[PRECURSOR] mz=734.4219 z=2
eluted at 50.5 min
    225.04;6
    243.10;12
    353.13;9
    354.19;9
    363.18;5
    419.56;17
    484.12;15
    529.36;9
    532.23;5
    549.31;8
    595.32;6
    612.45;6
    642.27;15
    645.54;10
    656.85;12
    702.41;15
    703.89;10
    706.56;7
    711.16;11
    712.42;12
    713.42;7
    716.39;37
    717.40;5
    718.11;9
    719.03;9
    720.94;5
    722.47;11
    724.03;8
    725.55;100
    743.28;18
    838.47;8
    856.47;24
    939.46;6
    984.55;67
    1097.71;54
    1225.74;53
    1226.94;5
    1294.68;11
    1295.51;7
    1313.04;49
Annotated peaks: 243.10 (y2 +SH); 484.12 (y4 +IQ); 612.45 (y5 +Q); 363.18 (y6^2+ +L); 939.46 (y8 +LT); 529.36 (b3 +[TMT6plex]-GIE); 642.27 (b4 +L); 743.28 (b5 +T); 856.47 (b6 +L); 984.55 (b7 +Q); 1097.71 (b8 +I); 1225.74 (b9 +Q); 1313.04 (b10 +S); 225.04 (y2-H2O); 353.13 (y3-H2O); 595.32 (y5-NH3); 838.47 (b6-H2O); 1294.68 (b10-H2O); 354.19 (y3-NH3 or y6-H2O^2+); 1226.94 (b9 M+1); 1295.51 (b10-H2O M+1)
Call: [TMT6plex]-GIELTLQIQSH - 0.99
PTMs: a TMT 6/10/11-plex tag on the N-terminus; Calculated monoisotopic mass: 1466.8296 Da; Explained intensity: 57%; Cleavages seen: 8 of 10; From protein: Serine hydroxymethyltransferase, cytosolic (Shmt1, P50431); Taxon: Mus musculus; Neutral mass: 1466.829 Da; Specificity: one end was not made by the enzyme

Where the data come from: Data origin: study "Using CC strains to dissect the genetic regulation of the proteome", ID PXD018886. The origin of the sample is Mus musculus. Protein digestion was performed with trypsin. Setup: Orbitrap Fusion Lumos, CID. MS2 resolution: low (0.5 m/z tolerance).